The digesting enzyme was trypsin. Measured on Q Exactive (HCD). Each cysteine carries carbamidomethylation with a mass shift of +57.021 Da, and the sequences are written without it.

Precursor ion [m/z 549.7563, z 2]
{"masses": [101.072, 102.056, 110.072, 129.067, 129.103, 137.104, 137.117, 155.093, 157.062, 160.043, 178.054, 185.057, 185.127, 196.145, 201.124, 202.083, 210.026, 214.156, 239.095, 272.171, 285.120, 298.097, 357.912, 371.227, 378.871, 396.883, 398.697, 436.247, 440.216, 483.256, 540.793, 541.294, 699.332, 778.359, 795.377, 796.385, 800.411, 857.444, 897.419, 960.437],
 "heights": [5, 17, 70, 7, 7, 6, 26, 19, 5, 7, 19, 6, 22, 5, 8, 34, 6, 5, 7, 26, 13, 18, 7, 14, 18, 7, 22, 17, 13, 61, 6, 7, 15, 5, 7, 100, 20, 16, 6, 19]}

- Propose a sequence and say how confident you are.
  NSTPSEPGSGR[Label:13C(6)15N(4)] (almost certain)

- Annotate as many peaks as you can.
  185.13 (y1), 483.26 (y5), 699.33 (y7), 796.39 (y8), 398.70 (y8++), 202.08 (b2), 440.22 (y9-H2O++), 185.06 (b2-NH3), 285.12 (b3-H2O), 102.06 (Imm-E)

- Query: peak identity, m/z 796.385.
  Ion y8 is the peak at m/z 796.385: the last 8 residues (PSEPGSGR), charge 1+.

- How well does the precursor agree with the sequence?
  The error is +0.3 ppm relative to the theoretical m/z of 549.7561.

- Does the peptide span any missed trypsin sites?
  No missed sites.

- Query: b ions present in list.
  b2.